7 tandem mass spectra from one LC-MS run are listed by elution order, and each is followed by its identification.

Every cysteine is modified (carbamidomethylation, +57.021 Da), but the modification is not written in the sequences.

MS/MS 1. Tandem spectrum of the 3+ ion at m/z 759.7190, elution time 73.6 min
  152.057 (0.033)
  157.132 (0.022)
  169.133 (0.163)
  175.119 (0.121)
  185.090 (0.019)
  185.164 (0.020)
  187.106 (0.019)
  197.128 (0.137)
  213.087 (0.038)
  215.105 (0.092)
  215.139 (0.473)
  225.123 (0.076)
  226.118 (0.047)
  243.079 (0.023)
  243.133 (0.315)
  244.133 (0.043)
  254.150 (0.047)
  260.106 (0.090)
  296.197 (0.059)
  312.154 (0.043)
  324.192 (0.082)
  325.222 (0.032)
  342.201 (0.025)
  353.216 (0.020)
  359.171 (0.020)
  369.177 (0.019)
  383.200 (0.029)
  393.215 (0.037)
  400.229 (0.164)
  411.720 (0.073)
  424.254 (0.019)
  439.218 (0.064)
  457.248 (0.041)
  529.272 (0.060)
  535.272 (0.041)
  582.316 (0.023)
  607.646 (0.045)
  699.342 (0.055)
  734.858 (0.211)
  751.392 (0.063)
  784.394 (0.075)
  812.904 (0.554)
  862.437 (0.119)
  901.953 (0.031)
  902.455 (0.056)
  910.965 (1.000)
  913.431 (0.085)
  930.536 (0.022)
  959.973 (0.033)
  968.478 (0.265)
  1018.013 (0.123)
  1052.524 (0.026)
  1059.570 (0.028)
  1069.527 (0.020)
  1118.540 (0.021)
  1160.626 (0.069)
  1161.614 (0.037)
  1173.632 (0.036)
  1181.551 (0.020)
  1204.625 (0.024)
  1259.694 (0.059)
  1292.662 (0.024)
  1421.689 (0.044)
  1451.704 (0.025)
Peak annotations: y1 +R (175.119) | y3 +PQ (400.229) | y4 +E (529.272) | y8 (913.431) | y9 +R (1069.527) | y9++ (535.272) | y12++ +AQE (699.342) | y13++ +A (734.858) | y14++ +V (784.394) | y15++ +G (812.904) | y16++ +V (862.437) | y17++ +P (910.965) | y18++ +D (968.478) | y19++ +V (1018.013) | b2 +EL (243.133) | b3 +V (342.201) | y3-NH3 (383.200) | y10-NH3 (1181.551) | y17-H2O++ (901.953) | y17-NH3++ (902.455) | y18-NH3++ (959.973) | b2-H2O (225.123) | b3-H2O (324.192) | b4-H2O (439.218) | b15-NH3++ (751.392) | a2 (215.139) | int. PV-CO (169.133) | int. DP-CO (185.090) | int. VD-CO (187.106) | int. PV (197.128) | int. DP (213.087) | int. VD (215.105) | int. PQ (226.118) | int. PVG (254.150) | int. VDP (312.154) | int. PVGV (353.216) | int. DPVG (369.177) | int. PVGVA (424.254)
Best candidate: ELVDPVGVAAQERPGTEEPQR
Estimated probability: 0.99
PTMs: none
Chemical formula: C96H157N29O35
Intensity explained: 83%
Species: Ruegeria pomeroyi

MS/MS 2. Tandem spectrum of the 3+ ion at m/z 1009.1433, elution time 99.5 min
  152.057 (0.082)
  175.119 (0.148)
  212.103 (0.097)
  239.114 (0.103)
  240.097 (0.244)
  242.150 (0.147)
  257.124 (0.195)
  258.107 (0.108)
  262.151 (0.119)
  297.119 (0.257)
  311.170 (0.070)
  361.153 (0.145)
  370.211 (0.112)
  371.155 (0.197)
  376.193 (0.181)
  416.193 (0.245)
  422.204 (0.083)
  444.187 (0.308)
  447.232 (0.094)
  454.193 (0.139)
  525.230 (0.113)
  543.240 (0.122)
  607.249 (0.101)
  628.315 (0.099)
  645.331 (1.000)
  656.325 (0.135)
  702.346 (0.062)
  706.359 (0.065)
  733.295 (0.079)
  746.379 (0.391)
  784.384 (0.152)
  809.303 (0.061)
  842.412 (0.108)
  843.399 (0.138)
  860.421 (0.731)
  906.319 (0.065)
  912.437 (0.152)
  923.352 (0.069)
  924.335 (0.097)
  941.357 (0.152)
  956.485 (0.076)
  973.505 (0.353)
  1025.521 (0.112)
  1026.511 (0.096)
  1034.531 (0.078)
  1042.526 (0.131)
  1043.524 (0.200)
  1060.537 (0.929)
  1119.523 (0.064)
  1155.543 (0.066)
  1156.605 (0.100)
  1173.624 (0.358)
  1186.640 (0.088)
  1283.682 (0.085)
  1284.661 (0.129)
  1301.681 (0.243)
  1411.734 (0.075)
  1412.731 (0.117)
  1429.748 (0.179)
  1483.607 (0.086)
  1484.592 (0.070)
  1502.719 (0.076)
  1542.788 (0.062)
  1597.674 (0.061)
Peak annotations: y1 +R (175.119) | y2 +S (262.151) | y3 +N (376.193) | y4 +A (447.232) | y6 +PT (645.331) | y7 +T (746.379) | y8 +N (860.421) | y9 +L (973.505) | y10 +S (1060.537) | y11 +L (1173.624) | y12 +Q (1301.681) | y13 +Q (1429.748) | b2 +EQ (258.107) | b8 (941.357) | b14 (1483.607) | y8-H2O (842.412) | y8-NH3 (843.399) | y8-NH3++ (422.204) | y9-NH3 (956.485) | y10-H2O (1042.526) | y11-NH3 (1156.605) | y12-NH3 (1284.661) | y13-H2O (1411.734) | b2-H2O (240.097) | b3-H2O (297.119) | b4-H2O (444.187) | b5-H2O (607.249) | b7-H2O (809.303) | b8-H2O (923.352) | b8-NH3 (924.335) | int. NP (212.103) | int. IQ (242.150) | int. QQ (257.124) | int. IQQ (370.211) | int. PGTD (371.155) | int. PGTDTA (543.240) | y13-H2O isotope (1412.731)
Best candidate: EQGFYDSNPGTDTAIQQLSLNTPTANSR
Estimated probability: 0.99
PTMs: none
Chemical formula: C127H197N37O49
Intensity explained: 74%
Species: Ruegeria pomeroyi

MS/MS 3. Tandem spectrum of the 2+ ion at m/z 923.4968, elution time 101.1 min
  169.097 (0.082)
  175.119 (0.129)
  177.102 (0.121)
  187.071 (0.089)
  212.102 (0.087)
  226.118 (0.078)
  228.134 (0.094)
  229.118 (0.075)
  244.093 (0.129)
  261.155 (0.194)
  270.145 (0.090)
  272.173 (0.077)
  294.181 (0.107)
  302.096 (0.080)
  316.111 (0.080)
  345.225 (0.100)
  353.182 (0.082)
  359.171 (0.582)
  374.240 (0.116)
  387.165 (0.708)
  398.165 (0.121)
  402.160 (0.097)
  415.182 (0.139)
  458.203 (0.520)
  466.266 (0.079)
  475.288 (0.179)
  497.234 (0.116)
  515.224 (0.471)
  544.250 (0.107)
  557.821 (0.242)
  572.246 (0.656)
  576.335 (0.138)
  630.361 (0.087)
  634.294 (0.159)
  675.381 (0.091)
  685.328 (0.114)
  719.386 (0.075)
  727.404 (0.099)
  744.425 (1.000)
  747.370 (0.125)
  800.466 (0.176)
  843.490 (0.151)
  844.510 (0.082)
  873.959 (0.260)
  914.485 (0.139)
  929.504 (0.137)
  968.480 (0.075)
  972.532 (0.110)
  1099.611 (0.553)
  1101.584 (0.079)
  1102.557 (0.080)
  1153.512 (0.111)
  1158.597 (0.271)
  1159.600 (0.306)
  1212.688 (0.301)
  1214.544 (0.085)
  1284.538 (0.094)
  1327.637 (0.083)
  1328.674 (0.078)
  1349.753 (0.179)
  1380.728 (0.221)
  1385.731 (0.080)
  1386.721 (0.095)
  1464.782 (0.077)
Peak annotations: y1 +R (175.119) | y3 +LG (345.225) | y6 +GVE (630.361) | y8 +GL (800.466) | y9 +E (929.504) | y11 +GL (1099.611) | y12 +L (1212.688) | y13 +H (1349.753) | y13++ (675.381) | y14 +D (1464.782) | y17++ +PNA (873.959) | b5 (497.234) | b6 +H (634.294) | precursor-H2O++ (914.485) | int. GLG (228.134) | int. PNAD (398.165)
Best candidate: VPNADHLGLEGLGVELGR
Estimated probability: 0.99
PTMs: none
Chemical formula: C80H132N24O26
Intensity explained: 24%
Species: Ruegeria pomeroyi

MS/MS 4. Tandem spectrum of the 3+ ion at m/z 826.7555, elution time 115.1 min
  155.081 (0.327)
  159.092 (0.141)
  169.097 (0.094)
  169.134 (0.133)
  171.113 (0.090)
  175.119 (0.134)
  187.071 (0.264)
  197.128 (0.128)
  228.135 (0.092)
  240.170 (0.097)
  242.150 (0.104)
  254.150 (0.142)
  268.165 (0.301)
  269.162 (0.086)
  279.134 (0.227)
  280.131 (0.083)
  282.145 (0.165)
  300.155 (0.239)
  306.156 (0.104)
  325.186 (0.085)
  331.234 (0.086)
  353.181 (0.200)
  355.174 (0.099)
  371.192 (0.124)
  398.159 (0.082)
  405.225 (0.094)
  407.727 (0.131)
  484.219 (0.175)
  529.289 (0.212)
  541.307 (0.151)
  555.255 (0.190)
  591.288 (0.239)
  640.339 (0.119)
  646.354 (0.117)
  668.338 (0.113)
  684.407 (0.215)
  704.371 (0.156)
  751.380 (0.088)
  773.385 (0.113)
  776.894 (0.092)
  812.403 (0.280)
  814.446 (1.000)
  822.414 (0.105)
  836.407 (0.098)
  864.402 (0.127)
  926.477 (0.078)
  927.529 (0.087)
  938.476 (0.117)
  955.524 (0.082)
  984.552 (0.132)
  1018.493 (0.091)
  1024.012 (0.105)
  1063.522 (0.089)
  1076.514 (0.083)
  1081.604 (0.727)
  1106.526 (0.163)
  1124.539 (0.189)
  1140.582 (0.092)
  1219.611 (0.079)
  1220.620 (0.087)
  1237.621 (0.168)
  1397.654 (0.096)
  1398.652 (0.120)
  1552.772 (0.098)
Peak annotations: y3 +ALK (331.234) | y5 +WE (646.354) | y7 +PA (814.446) | y7++ (407.727) | y8 +L (927.529) | y9 +G (984.552) | y10 +P (1081.604) | y10++ (541.307) | b2 +EG (187.071) | b3 +I (300.155) | b4 +A (371.192) | b9 (938.476) | b11 +AD (1124.539) | b12 +L (1237.621) | b13 +C (1397.654) | b3-H2O (282.145) | b4-H2O (353.181) | b11-H2O (1106.526) | b12-H2O (1219.611) | int. PG (155.081) | int. PA (169.097) | int. GI (171.113) | int. GIA (242.150) | int. PGL (268.165) | int. PAH (306.156) | int. PAW (355.174) | int. PAHV (405.225) | int. PAWE (484.219) | int. PAWEA (555.255) | int. PAHVAD (591.288) | int. PAWEAL (668.338) | imm(W) (159.092) | b12-H2O isotope (1220.620) | b13 isotope (1398.652)
Best candidate: EGIAYPAHVADLCPGLPAWEALK
Estimated probability: 0.99
PTMs: only the fixed ones
Chemical formula: C114H172N28O32S
Intensity explained: 64%
Species: Ruegeria pomeroyi

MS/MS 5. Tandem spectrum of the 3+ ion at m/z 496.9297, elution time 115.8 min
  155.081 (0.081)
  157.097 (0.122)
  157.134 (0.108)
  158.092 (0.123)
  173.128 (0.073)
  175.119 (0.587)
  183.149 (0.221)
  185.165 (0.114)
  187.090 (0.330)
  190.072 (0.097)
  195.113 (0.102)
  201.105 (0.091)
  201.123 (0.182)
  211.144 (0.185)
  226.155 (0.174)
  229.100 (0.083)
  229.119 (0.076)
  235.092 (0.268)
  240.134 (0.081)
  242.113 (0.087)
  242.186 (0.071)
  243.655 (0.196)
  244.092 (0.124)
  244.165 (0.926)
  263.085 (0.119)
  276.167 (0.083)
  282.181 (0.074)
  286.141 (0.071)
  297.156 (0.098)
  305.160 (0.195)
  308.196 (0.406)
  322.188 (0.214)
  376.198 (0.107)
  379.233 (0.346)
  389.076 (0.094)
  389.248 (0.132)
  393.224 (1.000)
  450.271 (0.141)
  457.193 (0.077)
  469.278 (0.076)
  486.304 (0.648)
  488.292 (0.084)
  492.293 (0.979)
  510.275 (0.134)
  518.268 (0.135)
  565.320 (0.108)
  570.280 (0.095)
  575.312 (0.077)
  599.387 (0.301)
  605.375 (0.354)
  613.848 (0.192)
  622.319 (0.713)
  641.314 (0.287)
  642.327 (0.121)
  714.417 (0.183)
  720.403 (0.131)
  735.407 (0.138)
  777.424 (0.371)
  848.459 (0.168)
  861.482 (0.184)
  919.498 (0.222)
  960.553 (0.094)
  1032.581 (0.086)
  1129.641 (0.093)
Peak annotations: y1 +R (175.119) | y2 +F (322.188) | y3 +A (393.224) | y4 +V (492.293) | y5 +L (605.375) | y6 +D (720.403) | y7 +G (777.424) | y8 +A (848.459) | y9 +A (919.498) | y10 +L (1032.581) | y11 +P (1129.641) | y11++ (565.320) | y12++ +P (613.848) | b2 +MM (263.085) | b4 +PP (457.193) | b5 +L (570.280) | b6 +A (641.314) | y1-NH3 (158.092) | y2-NH3 (305.160) | y3-NH3 (376.198) | a2 (235.092) | int. PL-CO (183.149) | int. PP (195.113) | int. MP-CO (201.105) | int. DL-CO (201.123) | int. PL (211.144) | int. MP (229.100) | int. DL (229.119) | int. AGD (244.092) | int. PLA (282.181) | int. GDL (286.141) | int. PPL (308.196) | int. PPLA (379.233) | int. PPLAA (450.271)
Best candidate: MMPPLAAGDLVAFR
Estimated probability: 0.99
PTMs: none
Chemical formula: C67H109N17O17S2
Intensity explained: 58%
Species: Ruegeria pomeroyi

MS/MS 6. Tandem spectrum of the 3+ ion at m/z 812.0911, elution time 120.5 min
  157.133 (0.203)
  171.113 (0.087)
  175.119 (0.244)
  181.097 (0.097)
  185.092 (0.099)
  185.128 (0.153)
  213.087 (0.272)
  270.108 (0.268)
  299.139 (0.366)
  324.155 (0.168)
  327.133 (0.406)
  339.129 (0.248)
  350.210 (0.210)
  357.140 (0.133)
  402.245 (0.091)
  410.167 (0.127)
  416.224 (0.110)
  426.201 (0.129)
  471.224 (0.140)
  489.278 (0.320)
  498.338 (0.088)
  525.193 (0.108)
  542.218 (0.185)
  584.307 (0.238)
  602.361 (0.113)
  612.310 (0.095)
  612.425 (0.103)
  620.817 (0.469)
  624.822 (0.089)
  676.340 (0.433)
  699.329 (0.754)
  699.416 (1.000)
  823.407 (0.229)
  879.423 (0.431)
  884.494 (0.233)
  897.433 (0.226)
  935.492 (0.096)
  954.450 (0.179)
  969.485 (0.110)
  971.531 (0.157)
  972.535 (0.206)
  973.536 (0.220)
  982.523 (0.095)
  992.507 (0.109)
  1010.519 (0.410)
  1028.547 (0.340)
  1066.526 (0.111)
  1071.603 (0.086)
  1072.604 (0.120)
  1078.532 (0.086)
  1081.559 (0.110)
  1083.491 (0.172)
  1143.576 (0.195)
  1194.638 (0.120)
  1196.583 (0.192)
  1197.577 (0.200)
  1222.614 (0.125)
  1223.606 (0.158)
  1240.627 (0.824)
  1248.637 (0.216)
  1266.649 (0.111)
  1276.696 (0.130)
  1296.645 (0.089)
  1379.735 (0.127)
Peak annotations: y1 +R (175.119) | y3 +QV (402.245) | y4 +S (489.278) | y5 +L (602.361) | y6 +P (699.416) | y6++ (350.210) | y8 +AN (884.494) | y9 +S (971.531) | y10 +G (1028.547) | y11 +D (1143.576) | y12 +P (1240.627) | y12++ (620.817) | b2 +AI (185.128) | b10 (1081.559) | b11 +L (1194.638) | y12-H2O (1222.614) | y12-NH3 (1223.606) | a2 (157.133) | int. DP-CO (185.092) | int. DP (213.087) | int. PDG (270.108) | int. PPE (324.155) | int. PDGS (357.140) | int. PPEF (471.224) | int. PDGSAN (542.218) | int. PPEFL (584.307) | int. PPEFLD (699.329)
Best candidate: AIPPEFLDPTLPDGSANPLSQVR
Estimated probability: 0.99
PTMs: none
Chemical formula: C109H172N28O35
Intensity explained: 53%
Species: Ruegeria pomeroyi

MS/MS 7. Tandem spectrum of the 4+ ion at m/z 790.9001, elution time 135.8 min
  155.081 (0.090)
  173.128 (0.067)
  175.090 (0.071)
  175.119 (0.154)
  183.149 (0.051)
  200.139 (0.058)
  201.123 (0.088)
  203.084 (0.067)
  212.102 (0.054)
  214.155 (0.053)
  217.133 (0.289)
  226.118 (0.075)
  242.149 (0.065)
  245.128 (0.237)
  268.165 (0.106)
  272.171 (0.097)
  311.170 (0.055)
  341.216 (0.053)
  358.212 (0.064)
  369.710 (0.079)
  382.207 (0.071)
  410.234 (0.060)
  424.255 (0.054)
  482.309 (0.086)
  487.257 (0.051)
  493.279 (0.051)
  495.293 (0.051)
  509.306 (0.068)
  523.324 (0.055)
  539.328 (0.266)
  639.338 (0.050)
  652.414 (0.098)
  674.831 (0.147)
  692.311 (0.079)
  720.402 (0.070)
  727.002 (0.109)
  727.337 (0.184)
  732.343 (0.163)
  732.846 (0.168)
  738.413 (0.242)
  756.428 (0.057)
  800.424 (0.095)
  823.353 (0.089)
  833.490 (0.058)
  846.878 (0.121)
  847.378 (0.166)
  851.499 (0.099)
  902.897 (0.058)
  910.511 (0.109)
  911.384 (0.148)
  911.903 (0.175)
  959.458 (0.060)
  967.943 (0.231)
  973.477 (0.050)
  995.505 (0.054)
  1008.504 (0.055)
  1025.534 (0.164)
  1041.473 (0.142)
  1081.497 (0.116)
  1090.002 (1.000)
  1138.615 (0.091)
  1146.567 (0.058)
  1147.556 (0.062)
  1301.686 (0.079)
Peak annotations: y1 +R (175.119) | y6 (692.311) | y7 +M (823.353) | y12++ (674.831) | y13++ +D (732.343) | y15++ +ND (846.878) | y17++ +LE (967.943) | y18++ +F (1041.473) | y19++ +P (1090.002) | y19+++ (727.002) | b2 +QL (242.149) | b3 +V (341.216) | b8 (756.428) | y19-NH3++ (1081.497) | b4-H2O (410.234) | b5-H2O (509.306) | b8-H2O (738.413) | b9-H2O (851.499) | a2 (214.155) | int. SL-CO (173.128) | int. SL (201.123) | int. PF-CO (217.133) | int. PF (245.128) | int. IPF (358.212) | int. PFLE (487.257) | y19+++ isotope (727.337) | y13++ isotope (732.846) | y15++ isotope (847.378)
Best candidate: QLVSVAASLIPFLENDDANRALMGSNMQR
Estimated probability: 0.90
PTMs: none
Chemical formula: C134H222N40O44S2
Intensity explained: 59%
Species: Ruegeria pomeroyi

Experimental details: The study covers Alteromonas macleodii and Ruegeria pomeroyi DSS-3. Two copiotrophic marine bacteria, Ruegeria pomeroyi DSS-3 and Alteromonas macleodii MIT1002, were grown in batch culture on glucose, acetate, or both at equal carbon equivalents. Growth, uptake, respiration and gene and protein expression were followed through the growth cycle to understand determinants of bacterial growth and carbon use efficiency. Proteomes of biological triplicates were measured by label-free LC-MS/MS. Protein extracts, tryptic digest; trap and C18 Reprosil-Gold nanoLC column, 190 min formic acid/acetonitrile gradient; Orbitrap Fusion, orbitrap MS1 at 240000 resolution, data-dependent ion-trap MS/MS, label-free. The peptides result from digestion with trypsin. Spectrometer: Orbitrap Fusion.